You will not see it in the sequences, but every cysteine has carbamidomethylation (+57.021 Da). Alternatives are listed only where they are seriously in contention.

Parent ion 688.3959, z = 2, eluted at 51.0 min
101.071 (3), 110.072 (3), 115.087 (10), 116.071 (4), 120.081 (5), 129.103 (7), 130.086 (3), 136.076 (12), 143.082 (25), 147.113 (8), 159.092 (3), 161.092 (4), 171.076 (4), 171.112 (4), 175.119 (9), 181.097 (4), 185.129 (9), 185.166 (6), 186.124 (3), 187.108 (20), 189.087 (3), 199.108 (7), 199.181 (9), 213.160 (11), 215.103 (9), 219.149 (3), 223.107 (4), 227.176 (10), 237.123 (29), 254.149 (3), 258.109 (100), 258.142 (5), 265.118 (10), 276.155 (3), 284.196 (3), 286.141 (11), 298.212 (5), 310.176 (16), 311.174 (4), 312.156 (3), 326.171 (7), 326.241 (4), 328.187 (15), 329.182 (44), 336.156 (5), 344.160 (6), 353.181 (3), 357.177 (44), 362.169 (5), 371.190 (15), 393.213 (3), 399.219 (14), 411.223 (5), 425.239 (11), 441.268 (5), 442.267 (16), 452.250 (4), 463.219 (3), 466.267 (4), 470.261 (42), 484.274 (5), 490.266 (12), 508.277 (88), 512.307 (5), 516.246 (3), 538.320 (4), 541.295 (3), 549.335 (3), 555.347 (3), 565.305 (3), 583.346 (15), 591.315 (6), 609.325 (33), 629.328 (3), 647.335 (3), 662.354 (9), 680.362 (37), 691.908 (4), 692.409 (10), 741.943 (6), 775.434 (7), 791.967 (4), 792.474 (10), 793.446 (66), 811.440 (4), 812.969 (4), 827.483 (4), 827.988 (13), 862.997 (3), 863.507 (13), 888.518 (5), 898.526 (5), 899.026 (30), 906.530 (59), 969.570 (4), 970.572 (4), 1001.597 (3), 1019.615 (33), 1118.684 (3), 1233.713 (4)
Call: AADVLIIATPTYK (confident)
Calculated mass: 1374.7759 Da; Matched intensity: 78%; Backbone bonds with an ion: 11 of 12; Order not shown by the fragments: none
Explained peaks: 115.087: a2 | 129.103: y1-H2O | 130.086: y1-NH3 | 136.076: immonium Y | 143.082: b2 | 147.113: y1 | 171.112: int TP-CO | 181.097: int TP-H2O | 185.129: int IA | 185.166: int VL-CO | 187.108: int DV-CO | 199.108: int TP | 199.181: int LI-CO | 213.160: int VL | 215.103: int DV | 227.176: int LI | 237.123: int TY-CO | 258.109: b3 | 265.118: int TY | 286.141: int ADV | 298.212: int IIA | 310.176: y2 | 326.241: int VLI | 328.187: int DVL | 329.182: a4 | 344.160: int PTY-H2O | 357.177: b4 | 362.169: int PTY | 371.190: int ATPT | 393.213: y3-H2O | 411.223: y3 | 441.268: int DVLI | 442.267: a5 | 452.250: b5-H2O | 463.219: int TPTY | 470.261: b5 | 490.266: y4-H2O | 508.277: y4 | 555.347: a6 | 583.346: b6 | 591.315: y5-H2O | 609.325: y5 | 662.354: y6-H2O | 680.362: y6 | 775.434: y7-H2O | 793.446: y7 | 888.518: y8-H2O | 906.530: y8 | 1001.597: y9-H2O | 1019.615: y9 | 1118.684: y10 | 1233.713: y11

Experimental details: organism=Frankia alni ACN14a. Experimental condition: strain: ACN14a. The protein sample was treated with trypsin for digestion. The instrument in this experiment was Q Exactive.